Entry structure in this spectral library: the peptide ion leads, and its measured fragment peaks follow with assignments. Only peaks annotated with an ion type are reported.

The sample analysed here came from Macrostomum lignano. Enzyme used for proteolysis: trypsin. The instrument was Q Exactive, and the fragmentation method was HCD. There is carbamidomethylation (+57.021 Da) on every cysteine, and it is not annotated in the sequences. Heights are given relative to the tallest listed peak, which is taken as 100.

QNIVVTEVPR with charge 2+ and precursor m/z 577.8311
101.071 ... 12 <a1>
173.129 ... 28 <internal-VT-CO>
175.119 ... 34 <y1>
201.123 ... 10 <internal-VT>
225.098 ... 38 <b2-H2O>
226.083 ... 31 <b2-NH3>
243.109 ... 45 <b2>
255.146 ... 34 <y2-NH3>
272.172 ... 31 <y2>
338.182 ... 13 <b3-H2O>
339.166 ... 39 <b3-NH3>
356.192 ... 22 <b3>
371.241 ... 22 <y3>
438.236 ... 9 <b4-NH3>
568.826 ... 21 <precursor-H2O++>
601.332 ... 54 <y5>
700.399 ... 100 <y6>
799.467 ... 97 <y7>
912.550 ... 38 <y8>
Assignment confidence: 99%